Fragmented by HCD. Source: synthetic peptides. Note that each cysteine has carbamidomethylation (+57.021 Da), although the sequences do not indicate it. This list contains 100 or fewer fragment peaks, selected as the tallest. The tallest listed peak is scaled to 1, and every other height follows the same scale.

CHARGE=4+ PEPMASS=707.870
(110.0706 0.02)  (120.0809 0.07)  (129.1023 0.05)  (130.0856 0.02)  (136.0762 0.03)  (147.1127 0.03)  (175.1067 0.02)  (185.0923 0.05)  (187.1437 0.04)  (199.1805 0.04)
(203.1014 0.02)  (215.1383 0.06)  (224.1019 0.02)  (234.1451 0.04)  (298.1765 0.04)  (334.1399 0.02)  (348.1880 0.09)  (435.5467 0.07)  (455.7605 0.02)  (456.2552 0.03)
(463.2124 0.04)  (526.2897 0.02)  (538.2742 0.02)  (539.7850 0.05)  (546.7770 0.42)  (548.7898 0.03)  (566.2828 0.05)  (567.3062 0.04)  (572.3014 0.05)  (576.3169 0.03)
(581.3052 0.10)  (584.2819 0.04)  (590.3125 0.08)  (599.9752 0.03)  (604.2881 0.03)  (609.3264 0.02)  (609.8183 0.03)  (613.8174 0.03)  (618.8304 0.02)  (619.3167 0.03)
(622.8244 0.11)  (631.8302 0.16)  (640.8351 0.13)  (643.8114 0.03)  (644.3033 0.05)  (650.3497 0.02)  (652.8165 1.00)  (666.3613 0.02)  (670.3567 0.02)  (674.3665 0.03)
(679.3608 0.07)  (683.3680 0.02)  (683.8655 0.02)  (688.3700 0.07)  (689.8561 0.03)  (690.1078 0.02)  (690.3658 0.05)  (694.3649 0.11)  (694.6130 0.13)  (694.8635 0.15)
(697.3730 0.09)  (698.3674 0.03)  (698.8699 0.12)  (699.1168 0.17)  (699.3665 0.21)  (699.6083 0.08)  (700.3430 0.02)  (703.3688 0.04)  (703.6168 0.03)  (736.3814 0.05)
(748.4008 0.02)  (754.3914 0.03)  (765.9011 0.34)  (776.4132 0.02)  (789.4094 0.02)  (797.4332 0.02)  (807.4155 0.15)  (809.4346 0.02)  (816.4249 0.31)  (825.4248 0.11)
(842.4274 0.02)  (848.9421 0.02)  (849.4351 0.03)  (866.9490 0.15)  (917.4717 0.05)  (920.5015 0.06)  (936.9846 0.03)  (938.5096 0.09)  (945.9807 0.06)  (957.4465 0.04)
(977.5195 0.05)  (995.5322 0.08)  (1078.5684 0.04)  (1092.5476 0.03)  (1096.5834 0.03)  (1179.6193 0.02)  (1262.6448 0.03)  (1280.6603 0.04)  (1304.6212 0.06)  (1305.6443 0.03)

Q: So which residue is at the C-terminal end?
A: Lysine, symbol K.

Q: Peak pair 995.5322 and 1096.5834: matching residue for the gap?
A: Gap 101.0512: threonine (T), residue mass 101.0477.

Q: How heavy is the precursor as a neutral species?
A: 2827.451 Da, which is the difference m/z − 1.00728 multiplied by 4.

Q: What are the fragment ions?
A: 147.1127 = y(1) +K, 234.1451 = y(2) +S, 348.1880 = y(3) +N, 463.2124 = y(4) +D, 1092.5476 = y(9), 546.7770 = y(9)^2, 604.2881 = y(10)^2 +D, 1304.6212 = y(11) +P, 652.8165 = y(11)^2, 435.5467 = y(11)^3, 765.9011 = y(13)^2 +LL, 816.4249 = y(14)^2 +T, 866.9490 = y(15)^2 +T, 917.4717 = y(16)^2 +T, 945.9807 = y(17)^2 +G, 334.1399 = b(3) +EGF, 584.2819 = b(5) +LH, 697.3730 = b(6) +L, 754.3914 = b(7) +G, 825.4248 = b(8) +A, 938.5096 = b(9) +L, 995.5322 = b(10) +G, 1096.5834 = b(11) +T, 548.7898 = b(11)^2, 129.1023 = y(1)-18, 130.0856 = y(1)-17, 643.8114 = y(11)-18^2, 644.3033 = y(11)-17^2, 936.9846 = y(17)-18^2, 679.3608 = b(6)-18, 736.3814 = b(7)-18, 807.4155 = b(8)-18, 920.5015 = b(9)-18, 977.5195 = b(10)-18, 1078.5684 = b(11)-18, 539.7850 = b(11)-18^2, 1179.6193 = b(12)-18, 590.3125 = b(12)-18^2, 1280.6603 = b(13)-18, 640.8351 = b(13)-18^2, 797.4332 = a(8), 703.3688 = p-18^4, 703.6168 = p-17^4, 175.1067 = TT-28 internal, 185.0923 = TT-18 internal, 187.1437 = TL-28 internal, 203.1014 = TT internal, 215.1383 = TL internal, 110.0706 = immonium H, 120.0809 = immonium F

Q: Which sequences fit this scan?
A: EGFLHLGALGTTTLLPDTRCLVDNSK
Estimated probability: 0.99
Next best: none

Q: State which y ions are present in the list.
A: y1, y2, y3, y4, y9, y10, y11, y13, y14, y15, y16 and y17.

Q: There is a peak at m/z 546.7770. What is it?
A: At m/z 546.7770: y(9)^2, corresponding to the last 9 residues (TRCLVDNSK), charge 2+.